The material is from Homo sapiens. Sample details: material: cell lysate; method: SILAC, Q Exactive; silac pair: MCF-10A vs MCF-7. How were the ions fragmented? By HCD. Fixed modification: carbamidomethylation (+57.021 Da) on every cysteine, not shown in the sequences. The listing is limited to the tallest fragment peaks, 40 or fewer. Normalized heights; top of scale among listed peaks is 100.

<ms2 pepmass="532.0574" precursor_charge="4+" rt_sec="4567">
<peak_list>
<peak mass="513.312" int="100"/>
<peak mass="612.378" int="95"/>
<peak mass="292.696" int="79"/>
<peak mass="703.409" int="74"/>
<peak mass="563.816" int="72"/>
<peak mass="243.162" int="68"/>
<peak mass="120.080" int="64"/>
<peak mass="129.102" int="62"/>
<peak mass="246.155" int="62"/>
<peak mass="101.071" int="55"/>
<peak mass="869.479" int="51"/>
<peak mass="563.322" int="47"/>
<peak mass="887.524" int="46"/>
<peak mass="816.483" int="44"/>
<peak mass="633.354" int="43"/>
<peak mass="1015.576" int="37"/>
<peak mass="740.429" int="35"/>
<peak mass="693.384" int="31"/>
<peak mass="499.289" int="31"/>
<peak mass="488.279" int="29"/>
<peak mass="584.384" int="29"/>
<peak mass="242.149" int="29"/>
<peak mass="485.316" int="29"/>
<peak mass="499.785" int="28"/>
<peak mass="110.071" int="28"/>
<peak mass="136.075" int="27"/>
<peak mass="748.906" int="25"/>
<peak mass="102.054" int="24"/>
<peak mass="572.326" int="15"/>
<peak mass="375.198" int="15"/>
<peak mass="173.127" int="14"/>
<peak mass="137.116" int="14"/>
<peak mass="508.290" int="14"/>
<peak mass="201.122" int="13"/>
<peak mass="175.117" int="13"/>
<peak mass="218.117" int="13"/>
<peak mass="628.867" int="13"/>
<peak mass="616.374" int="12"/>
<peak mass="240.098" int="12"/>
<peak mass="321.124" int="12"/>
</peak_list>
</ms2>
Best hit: SLRGVVQELQQAISKLEAR (confident)
Modified residues: none; Formula: C91H161N29O29; Calculated mass: 2124.2015 Da; Mass error: -0.5 ppm; Bond coverage: 15 of 18; Protein's organism: Homo sapiens; Order not shown by the fragments: S1-L2, R3-V5
Annotated peaks:
101.071	imm(Q)
102.054	imm(E)
173.127	a(2)+
175.117	y(1)+
201.122	b(2)+
242.149	internal-LQ
246.155	y(2)+
375.198	y(3)+
485.316	a(5)+
488.279	y(4)+
499.289	y(9)-H2O++
499.785	y(9)-NH3++
508.290	y(9)++
513.312	b(5)+
563.322	y(10)-H2O++
563.816	y(10)-NH3++
572.326	y(10)++
584.384	a(6)+
612.378	b(6)+
616.374	y(5)+
628.867	y(11)++
693.384	y(12)++
703.409	y(6)+
740.429	b(7)+
748.906	y(13)-NH3++
816.483	y(7)+
869.479	b(8)+
887.524	y(8)+
1015.576	y(9)+